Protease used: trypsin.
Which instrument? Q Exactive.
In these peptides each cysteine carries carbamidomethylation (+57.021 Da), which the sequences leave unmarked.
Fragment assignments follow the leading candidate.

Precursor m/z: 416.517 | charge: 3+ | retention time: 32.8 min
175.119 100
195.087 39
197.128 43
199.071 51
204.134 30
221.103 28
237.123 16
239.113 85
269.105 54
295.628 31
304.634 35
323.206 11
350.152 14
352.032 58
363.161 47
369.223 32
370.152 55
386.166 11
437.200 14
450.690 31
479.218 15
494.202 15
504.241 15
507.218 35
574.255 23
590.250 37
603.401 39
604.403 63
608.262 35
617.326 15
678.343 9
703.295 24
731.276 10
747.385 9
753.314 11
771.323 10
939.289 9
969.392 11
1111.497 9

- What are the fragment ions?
  b2 +TH 239.113, b3 +M 370.152, b4 +H 507.218, b5 +T 608.262, b5^2 304.634, b6 +Y 771.323, b6^2 386.166, b7^2 +E 450.690, b8^2 +S 494.202, b2-H2O 221.103, b5-H2O 590.250, b5-H2O^2 295.628, b6-H2O 753.314, b8-H2O 969.392, a4 479.218

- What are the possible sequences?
  * THMHTYESEI	confident

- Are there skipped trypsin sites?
  Missed cleavages: none.

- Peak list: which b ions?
  b2, b3, b4, b5, b6, b7 and b8.

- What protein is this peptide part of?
  LOW QUALITY PROTEIN: ectonucleotide pyrophosphatase/phosphodiesterase family member 2-like (LOC106597885, A0ABM3D1C0), residues 878 to 887; the same sequence is also encoded elsewhere (other genes: 1).